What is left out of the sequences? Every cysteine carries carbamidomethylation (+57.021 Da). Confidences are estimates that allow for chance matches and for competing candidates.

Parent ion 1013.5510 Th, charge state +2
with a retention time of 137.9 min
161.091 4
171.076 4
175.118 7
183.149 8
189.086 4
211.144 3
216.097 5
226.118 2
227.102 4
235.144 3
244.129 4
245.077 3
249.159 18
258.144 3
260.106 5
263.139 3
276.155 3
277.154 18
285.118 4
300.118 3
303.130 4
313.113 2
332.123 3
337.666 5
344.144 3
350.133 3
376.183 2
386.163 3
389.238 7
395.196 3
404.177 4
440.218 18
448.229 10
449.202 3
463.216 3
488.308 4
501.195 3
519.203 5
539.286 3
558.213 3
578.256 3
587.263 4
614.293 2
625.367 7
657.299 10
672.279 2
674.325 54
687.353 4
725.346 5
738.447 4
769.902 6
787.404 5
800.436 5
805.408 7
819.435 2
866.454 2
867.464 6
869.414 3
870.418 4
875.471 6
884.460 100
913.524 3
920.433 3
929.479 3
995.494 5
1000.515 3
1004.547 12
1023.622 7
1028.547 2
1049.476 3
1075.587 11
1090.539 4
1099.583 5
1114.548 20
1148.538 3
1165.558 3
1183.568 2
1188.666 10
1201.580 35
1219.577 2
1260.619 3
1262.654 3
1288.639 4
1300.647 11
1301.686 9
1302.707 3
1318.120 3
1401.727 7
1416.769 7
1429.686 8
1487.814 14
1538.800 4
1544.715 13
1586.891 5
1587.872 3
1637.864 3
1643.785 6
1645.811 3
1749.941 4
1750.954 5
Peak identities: y2 (276.155); y3 (389.238); y4 (488.308); y5 (625.367); y6 (738.447); y8 (1004.547); y9 (1075.587); y10 (1188.666); y12 (1416.769); y13 (1487.814); y14 (1586.891); y15 (1749.941); y15²⁺ (875.471); b2 (277.154); b3 (440.218); b4 (539.286); b6 (725.346); b11 (1288.639); b12 (1401.727); b13 (1538.800); b13²⁺ (769.902); b14 (1637.864); b14²⁺ (819.435); b15 (1750.954); y2-H2O (258.144); a2 (249.159); internal YVAD (449.202)
Top candidate: YIYVADILAHEIHVLEK
Chance of being right: 99%
Lower-ranked matches: none in contention
Mods: none
Chemical formula: C96H148N22O26
Error: -3.0 ppm
Intensity explained: 28%
Bond coverage: 13 of 16
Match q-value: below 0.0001
Observed mass: 2025.087 Da
Residues whose order the peaks leave open: Y1-I2, H10-E11, E16-K17
Probably co-isolated: TSNTDGIDSFLDKVDEVSTEPIPESWR (3+, m/z 1013.14): y1 (175.118); b2 (189.086); b3 (303.130); b4 (404.177); y3 (448.229); b5 (519.203); y5 (674.325); y6 (787.404); y7 (884.460); y9 (1114.548); y10 (1201.580); y11 (1300.647); y12 (1429.686); y13 (1544.715); y14 (1643.785)

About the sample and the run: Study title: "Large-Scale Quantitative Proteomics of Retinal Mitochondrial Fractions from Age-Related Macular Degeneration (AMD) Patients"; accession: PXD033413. This one is from Homo sapiens. Experimental condition: material: retinal pigment epithelium, organelle-enriched fraction; clinical group: early AMD (Minnesota Grading System stage 2). For digestion, trypsin was used. The experiment used Orbitrap Fusion Lumos as its mass spectrometer.